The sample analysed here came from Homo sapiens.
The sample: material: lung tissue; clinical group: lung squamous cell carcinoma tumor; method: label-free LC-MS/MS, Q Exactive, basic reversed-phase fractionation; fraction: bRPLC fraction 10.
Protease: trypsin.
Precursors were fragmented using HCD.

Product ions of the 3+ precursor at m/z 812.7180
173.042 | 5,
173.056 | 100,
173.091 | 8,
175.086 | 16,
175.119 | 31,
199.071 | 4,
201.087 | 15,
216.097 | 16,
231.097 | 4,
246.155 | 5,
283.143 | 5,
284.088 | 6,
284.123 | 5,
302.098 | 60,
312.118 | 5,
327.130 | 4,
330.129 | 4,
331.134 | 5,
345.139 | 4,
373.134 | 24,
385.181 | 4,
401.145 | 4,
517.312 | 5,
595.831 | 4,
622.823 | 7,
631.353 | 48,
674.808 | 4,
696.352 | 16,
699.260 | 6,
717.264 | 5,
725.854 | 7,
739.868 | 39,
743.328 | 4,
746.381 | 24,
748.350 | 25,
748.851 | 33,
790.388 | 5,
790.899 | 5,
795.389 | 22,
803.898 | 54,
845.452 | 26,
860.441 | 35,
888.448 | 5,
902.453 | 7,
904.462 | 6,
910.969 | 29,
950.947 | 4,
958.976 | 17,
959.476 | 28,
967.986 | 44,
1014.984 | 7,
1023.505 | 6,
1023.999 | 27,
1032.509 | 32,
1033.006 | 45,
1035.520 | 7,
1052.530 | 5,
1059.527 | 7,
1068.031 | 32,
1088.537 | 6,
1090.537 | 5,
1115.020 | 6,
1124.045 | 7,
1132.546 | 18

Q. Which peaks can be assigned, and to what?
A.
175.119 y_1
246.155 y_2
517.312 y_5
631.353 y_6
746.381 y_7
845.452 y_8
1088.537 y_10
622.823 y_11++
696.352 y_12++
739.868 y_13++
803.898 y_14++
860.441 y_15++
910.969 y_16++
967.986 y_17++
1032.509 y_18++
1068.031 y_19++
1132.546 y_20++
173.056 b_1
302.098 b_2
373.134 b_3
717.264 b_6
674.808 b_11++
795.389 y_14-NH3++
902.453 y_16-NH3++
958.976 y_17-H2O++
959.476 y_17-NH3++
1023.505 y_18-H2O++
1023.999 y_18-NH3++
1059.527 y_19-NH3++
1124.045 y_20-NH3++
284.088 b_2-H2O
699.260 b_6-H2O
345.139 a_3
173.091 int EA-CO
201.087 int EA
216.097 int NT
312.118 int EAE-H2O
330.129 int EAE
1033.006 y_18++ M+1

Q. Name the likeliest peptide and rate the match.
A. [+43.0058]-EEAENTLQSFRQDVDNASLAR 99%

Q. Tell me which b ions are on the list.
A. b1, b2, b3, b6 and b11.

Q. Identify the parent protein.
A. Vimentin (VIM, P08670), residues 197 to 217.

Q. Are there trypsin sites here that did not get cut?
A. Missed cleavages: 1; C-terminal to R11.

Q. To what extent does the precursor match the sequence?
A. Calculated m/z 812.7177 implies an error of +0.4 ppm.